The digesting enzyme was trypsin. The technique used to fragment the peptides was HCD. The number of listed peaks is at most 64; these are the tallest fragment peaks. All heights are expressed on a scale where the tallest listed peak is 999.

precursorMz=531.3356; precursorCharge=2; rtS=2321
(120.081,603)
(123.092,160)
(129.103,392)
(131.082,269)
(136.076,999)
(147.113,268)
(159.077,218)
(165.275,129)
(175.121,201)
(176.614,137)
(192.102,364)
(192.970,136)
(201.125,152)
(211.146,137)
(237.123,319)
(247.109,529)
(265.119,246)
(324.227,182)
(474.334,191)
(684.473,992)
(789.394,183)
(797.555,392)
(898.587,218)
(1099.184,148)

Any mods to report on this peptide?
Negative.

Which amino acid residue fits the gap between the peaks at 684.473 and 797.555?
The interval measures 113.082 and matches leucine or isoleucine (L/I), residue mass 113.084.

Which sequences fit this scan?
1. YTLPILTLK - near certain

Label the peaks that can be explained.
147.113 is y(1) +K; 474.334 is y(4) +LTL; 684.473 is y(6) +PI; 797.555 is y(7) +L; 898.587 is y(8) +T; 265.119 is b(2) +YT; 129.103 is y(1)-H2O; 247.109 is b(2)-H2O; 237.123 is a(2); 211.146 is internal-LP; 324.227 is internal-LPI; 136.076 is imm. Y

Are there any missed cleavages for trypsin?
Missed cleavages: none.

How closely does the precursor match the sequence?
The error is +3.2 ppm relative to the theoretical m/z of 531.3339.

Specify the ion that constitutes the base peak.
m/z 136.076 represents imm. Y, namely the immonium ion of tyrosine.

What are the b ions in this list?
b2.